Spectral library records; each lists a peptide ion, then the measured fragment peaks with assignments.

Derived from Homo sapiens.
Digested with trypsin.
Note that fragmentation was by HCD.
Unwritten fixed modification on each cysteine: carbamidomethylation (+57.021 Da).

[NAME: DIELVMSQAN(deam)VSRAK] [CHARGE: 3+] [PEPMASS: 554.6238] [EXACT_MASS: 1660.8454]
|M/Z|height|label|
|:-:|:-:|:-:|
|101.071|9|imm Q|
|102.055|10|imm E|
|110.072|8||
|120.081|19||
|129.102|22|y1-H2O|
|130.086|12|y1-NH3|
|136.076|16||
|143.118|13||
|147.113|19|y1|
|155.118|6||
|156.102|5||
|157.134|8||
|159.076|4||
|171.112|5||
|173.128|6||
|183.113|5||
|185.165|6||
|187.107|8||
|187.144|14||
|197.129|9||
|201.123|100|a2|
|213.161|6||
|215.139|27||
|218.150|4|y2|
|229.118|24|b2|
|233.165|6||
|234.144|4||
|243.134|26||
|244.165|6||
|261.159|4||
|322.914|14||
|324.191|5|int. ELV-H2O|
|342.202|6|int. ELV|
|358.161|12|b3|
|419.852|15||
|437.864|7||
|453.857|12||
|461.282|6|y4|
|477.871|10||
|478.866|78||
|481.258|12|y9^2+|
|495.879|5||
|496.876|25||
|537.880|16||
|545.301|5||
|546.778|19|y10^2+|
|560.353|8|y5|
|573.899|5||
|596.312|15|y11^2+|
|637.340|6||
|637.841|7||
|652.852|13|y12^2+|
|675.382|11|y6|
|708.367|7|y13-H2O^2+|
|717.377|17|y13^2+|
|719.391|5||
|746.419|12|y7|
|866.460|11||
|874.477|6|y8|
|894.446|6||
|923.451|4||
|961.512|15|y9|
|995.497|6||
|1092.546|10|y10|
Est. probability: 99%

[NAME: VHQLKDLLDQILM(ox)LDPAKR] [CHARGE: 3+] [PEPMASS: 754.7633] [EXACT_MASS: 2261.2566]
|M/Z|height|label|
|:-:|:-:|:-:|
|166.061|16||
|175.119|15|y1|
|180.102|4||
|197.129|5||
|209.140|9|a2|
|214.155|7|int. QL-CO|
|220.108|17||
|236.156|4|y4^2+|
|237.135|60|b2|
|242.150|4|int. QL|
|244.092|5|int. DQ|
|261.127|4|int. LM(ox)|
|357.177|4|int. LDQ|
|365.194|26|b3|
|423.729|6|y7^2+|
|448.273|5|y8-CH4SO^2+|
|471.304|100|y4|
|478.278|10|b4|
|480.271|15|y8^2+|
|531.802|6|b9^2+|
|536.814|4|y9^2+|
|540.316|7||
|581.833|5||
|586.332|21|y5|
|586.825|4|b10-H2O^2+|
|587.323|11|b10-NH3^2+|
|592.332|4|y10-NH3^2+|
|595.830|27|b10^2+|
|629.862|5||
|638.376|9||
|643.862|5|b11-NH3^2+|
|652.372|18|b11^2+|
|682.487|6||
|699.416|27|y6|
|708.915|6|b12^2+|
|721.401|5|b6|
|721.738|15|y18^3+|
|733.428|21|parent-CH4SO^3+|
|749.087|6|parent-NH3^3+|
|752.218|4||
|782.452|23|y7-CH4SO|
|826.469|6||
|828.942|4||
|834.486|7|b7|
|846.451|38|y7|
|893.003|9|y15^2+|
|895.538|24|y8-CH4SO|
|896.554|8||
|917.545|4|y16-CH4SO^2+|
|947.571|8|b8|
|949.545|11|y16^2+|
|959.536|41|y8|
|973.066|6||
|981.576|6|y17-CH4SO^2+|
|1004.570|5|y17-H2O^2+|
|1005.065|12|y17-NH3^2+|
|1008.624|4|y9-CH4SO|
|1013.574|17|y17^2+|
|1062.597|8|b9|
|1072.626|7|y9|
|1190.655|10|b10|
|1200.681|4|y10|
|1303.740|7|b11|
|1315.706|4|y11|
Est. probability: 99%

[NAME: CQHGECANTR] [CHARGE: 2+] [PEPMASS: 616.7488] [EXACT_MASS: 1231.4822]
|M/Z|height|label|
|:-:|:-:|:-:|
|110.071|25|imm H|
|112.087|2|imm R-NH3|
|129.102|4||
|133.043|12|a1|
|158.092|2|y1-NH3|
|161.038|2||
|175.119|11|y1|
|178.064|30||
|181.061|7||
|195.087|6|int. HG|
|198.087|4||
|221.103|3||
|226.118|2||
|243.091|2||
|248.114|2||
|248.160|2||
|249.098|5||
|259.140|2|y2-NH3|
|271.087|4|b2-H2O|
|272.070|6|b2-NH3|
|276.167|3|y2|
|289.096|12|b2|
|294.119|2||
|306.119|2|int. HGE-H2O|
|324.130|3|int. HGE|
|346.118|2|int. CAN|
|351.141|2||
|373.183|2|y3-NH3|
|381.134|2||
|382.164|2||
|390.209|5|y3|
|391.118|4||
|398.160|2|a3|
|408.144|8|b3-H2O|
|409.127|3|b3-NH3|
|426.155|12|b3|
|435.160|2||
|438.157|2||
|461.246|6|y4|
|463.698|3|y8-H2O^2+|
|466.150|3|b4-NH3|
|472.703|53|y8^2+|
|483.177|2|b4|
|519.214|7||
|527.726|5|y9-H2O^2+|
|528.220|7|y9-NH3^2+|
|553.723|5||
|590.718|4||
|595.191|2|b5-NH3|
|599.229|5||
|604.251|2|y5-NH3|
|607.741|5|parent-H2O^2+|
|608.234|8|parent-NH3^2+|
|612.220|2|b5|
|621.277|19|y5|
|669.241|2||
|750.320|15|y6|
|789.333|3|y7-H2O|
|790.316|2|y7-NH3|
|807.341|100|y7|
|927.375|4|y8-NH3|
|944.400|49|y8|
|990.436|4||
|1055.437|2|y9-NH3|
Est. probability: 99%